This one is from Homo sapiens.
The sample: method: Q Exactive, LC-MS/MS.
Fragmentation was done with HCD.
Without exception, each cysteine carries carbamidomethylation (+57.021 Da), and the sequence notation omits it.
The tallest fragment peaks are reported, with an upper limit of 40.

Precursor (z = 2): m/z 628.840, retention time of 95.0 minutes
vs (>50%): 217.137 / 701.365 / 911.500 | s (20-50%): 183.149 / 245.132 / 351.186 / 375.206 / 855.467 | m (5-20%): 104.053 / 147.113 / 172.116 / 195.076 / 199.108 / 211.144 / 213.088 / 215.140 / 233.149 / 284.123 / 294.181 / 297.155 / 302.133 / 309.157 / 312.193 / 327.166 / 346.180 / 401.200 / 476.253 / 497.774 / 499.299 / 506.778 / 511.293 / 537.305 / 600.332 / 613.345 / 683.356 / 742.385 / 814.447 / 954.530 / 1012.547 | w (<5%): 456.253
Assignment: MLTPLPGATPMK (0.99)
Share of listed intensity explained: 78%; Source protein: Acetyl-coenzyme A synthetase, cytoplasmic (ACSS2, Q9NR19); Organism: Homo sapiens; Precursor neutral mass: 1255.665 Da
What each peak is: 104.053 M immonium | 147.113 y1 | 183.149 int PL-CO | 199.108 int TP | 211.144 int PL | 215.140 int LT | 217.137 a2 | 245.132 b2 | 294.181 int LTP-H2O | 312.193 int LTP | 327.166 int PGAT | 346.180 b3 | 351.186 y7++ | 375.206 y3 | 456.253 y9++ | 476.253 y4 | 497.774 y10-H2O++ | 506.778 y10++ | 537.305 int PLPGAT | 683.356 y7-H2O | 701.365 y7 | 814.447 y8 | 911.500 y9 | 1012.547 y10